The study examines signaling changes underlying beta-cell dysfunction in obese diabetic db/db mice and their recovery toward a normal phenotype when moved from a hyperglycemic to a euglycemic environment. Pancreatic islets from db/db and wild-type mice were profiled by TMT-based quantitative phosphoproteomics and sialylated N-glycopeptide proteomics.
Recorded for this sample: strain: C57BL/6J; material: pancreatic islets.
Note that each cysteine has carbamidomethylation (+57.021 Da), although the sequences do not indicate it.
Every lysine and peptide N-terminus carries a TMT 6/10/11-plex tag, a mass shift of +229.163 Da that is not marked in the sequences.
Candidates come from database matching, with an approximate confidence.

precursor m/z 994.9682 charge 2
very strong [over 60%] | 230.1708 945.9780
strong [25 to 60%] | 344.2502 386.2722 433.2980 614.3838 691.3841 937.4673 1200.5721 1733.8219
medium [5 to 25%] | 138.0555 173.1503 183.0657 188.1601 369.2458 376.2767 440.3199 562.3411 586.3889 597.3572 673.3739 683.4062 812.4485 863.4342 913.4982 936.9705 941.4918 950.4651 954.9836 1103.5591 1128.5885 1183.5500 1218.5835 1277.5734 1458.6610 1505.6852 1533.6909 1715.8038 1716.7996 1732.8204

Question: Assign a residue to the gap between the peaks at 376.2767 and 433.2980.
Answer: The gap equals 57.0213 and corresponds to glycine (G), which has a residue mass of 57.0215.

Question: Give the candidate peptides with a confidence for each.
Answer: RVES[+79.9663]EESGDEEGK
Certainty: firm

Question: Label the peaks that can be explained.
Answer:
mz,ion
376.2767,y1 +K
433.2980,y2 +G
562.3411,y3 +E
691.3841,y4 +E
863.4342,y6 +GD
950.4651,y7 +S
386.2722,b1 +R
614.3838,b3 +VE
673.3739,y4-18
1277.5734,y10-98
1505.6852,y12-98
597.3572,b3-17
683.4062,b4-98
812.4485,b5-98
941.4918,b6-98
1200.5721,b9-98
1458.6610,b11-98
586.3889,a3
945.9780,precursor-98^2
230.1708,cleaved tag

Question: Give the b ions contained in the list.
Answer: b1 and b3.

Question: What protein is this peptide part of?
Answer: Protein phosphatase 1 regulatory subunit 7 (Ppp1r7, Q3UM45), residues 21 to 33.

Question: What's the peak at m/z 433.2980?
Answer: The ion observed at m/z 433.2980 is y2. It represents the last 2 residues (GK), charge 1+.